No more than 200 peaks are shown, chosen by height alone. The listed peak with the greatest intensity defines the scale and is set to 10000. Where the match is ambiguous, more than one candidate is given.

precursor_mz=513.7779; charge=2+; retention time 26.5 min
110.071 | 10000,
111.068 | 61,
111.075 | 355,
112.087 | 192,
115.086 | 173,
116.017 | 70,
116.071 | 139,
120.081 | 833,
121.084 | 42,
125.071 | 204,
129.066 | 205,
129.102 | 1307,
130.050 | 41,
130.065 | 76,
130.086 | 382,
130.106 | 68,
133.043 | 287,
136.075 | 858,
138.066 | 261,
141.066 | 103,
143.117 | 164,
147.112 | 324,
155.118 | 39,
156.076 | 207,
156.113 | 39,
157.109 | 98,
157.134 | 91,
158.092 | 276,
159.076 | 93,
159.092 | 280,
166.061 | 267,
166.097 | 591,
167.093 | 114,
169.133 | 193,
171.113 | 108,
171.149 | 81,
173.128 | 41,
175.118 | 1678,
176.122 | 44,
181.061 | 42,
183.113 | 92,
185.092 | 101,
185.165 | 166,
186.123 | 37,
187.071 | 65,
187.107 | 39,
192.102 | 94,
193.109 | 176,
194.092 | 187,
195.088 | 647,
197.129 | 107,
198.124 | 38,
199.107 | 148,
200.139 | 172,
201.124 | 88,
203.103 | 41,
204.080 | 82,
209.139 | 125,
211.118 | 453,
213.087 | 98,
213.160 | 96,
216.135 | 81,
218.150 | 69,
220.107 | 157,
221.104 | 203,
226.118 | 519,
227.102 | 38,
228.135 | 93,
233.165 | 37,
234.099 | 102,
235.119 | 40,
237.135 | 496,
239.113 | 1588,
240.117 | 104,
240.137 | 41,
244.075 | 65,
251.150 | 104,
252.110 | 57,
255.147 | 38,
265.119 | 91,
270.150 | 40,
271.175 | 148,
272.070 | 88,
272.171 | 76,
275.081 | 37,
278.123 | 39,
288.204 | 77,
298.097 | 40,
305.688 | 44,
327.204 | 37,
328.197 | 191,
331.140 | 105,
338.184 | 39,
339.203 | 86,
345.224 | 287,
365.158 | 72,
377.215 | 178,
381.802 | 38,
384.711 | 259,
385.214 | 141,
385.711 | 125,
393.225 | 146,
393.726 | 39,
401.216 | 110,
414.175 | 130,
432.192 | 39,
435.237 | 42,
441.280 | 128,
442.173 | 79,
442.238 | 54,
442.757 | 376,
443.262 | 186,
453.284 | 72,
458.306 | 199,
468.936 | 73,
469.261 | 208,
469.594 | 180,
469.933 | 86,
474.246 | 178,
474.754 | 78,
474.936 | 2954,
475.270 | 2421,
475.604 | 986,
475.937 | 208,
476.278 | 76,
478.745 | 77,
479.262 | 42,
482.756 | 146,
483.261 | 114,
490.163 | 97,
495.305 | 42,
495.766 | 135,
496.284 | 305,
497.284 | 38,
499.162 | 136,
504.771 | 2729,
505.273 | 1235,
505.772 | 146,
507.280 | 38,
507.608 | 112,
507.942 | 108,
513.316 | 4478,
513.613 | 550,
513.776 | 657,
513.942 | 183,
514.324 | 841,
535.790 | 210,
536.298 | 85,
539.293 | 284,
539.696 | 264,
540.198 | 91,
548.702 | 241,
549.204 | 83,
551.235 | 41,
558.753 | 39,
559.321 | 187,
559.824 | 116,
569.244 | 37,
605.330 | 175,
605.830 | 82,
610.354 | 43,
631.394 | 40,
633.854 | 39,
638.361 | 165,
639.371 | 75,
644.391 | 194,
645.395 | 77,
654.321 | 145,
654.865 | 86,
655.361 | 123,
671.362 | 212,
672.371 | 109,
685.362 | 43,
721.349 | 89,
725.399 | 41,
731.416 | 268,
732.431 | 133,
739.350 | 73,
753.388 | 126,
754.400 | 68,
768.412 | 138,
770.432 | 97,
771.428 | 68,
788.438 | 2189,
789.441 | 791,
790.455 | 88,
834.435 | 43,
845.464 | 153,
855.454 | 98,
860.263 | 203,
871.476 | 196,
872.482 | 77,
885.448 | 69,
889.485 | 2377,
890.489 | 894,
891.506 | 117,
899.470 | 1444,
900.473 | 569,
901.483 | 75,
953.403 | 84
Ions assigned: immonium H = 110.071, immonium H iso1 = 111.075, immonium R-NH3 = 112.087, int TG-H2O = 141.066, int IG-CO = 143.117, y1-H2O = 157.109, y1-NH3 = 158.092, int TG = 159.076, immonium W = 159.092, int IG = 171.113, y1 = 175.118, y1 iso1 = 176.122, a2 = 211.118, b2-H2O = 221.104, b2 = 239.113, b2 iso1 = 240.117, y2-NH3 = 271.175, b3-H2O = 278.123, y2 = 288.204, y3-NH3 = 328.197, int GSW = 331.140, y3 = 345.224, b4-H2O = 365.158, y4-NH3 = 441.280, y4 = 458.306, p-H2O(2+) = 504.771, p-H2O(2+) iso1 = 505.273, p-H2O(2+) iso2 = 505.772, p(2+) = 513.776, b5-H2O = 551.235, b5 = 569.244, y5 = 644.391, y5 iso1 = 645.395, y6 = 731.416, b7 = 739.350, y7-H2O = 770.432, y7 = 788.438, y7 iso1 = 789.441, y8-H2O = 871.476, y8-H2O iso1 = 872.482, y8 = 889.485, y8 iso1 = 890.489
Best match: HTGSWIGLR (prob. 99%)
Elemental formula: C46H71N15O12 | Theoretical neutral mass: 1025.5407 Da | Precursor error: +0.6 ppm | Explained intensity: 45% | Source protein: Low affinity immunoglobulin epsilon Fc receptor (FCER2, P06734) | Protein's organism: Homo sapiens | Observed mass: 1025.541 Da | Order not fixed by the main ion series: none

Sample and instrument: The sample is from Homo sapiens. Recorded for this sample: material: urine; clinical group: healthy; extract: protein fraction (ultrafiltration retentate, digested); fraction: fraction 7-9; method: LC-MS/MS, Q Exactive. Fragmentation type: HCD.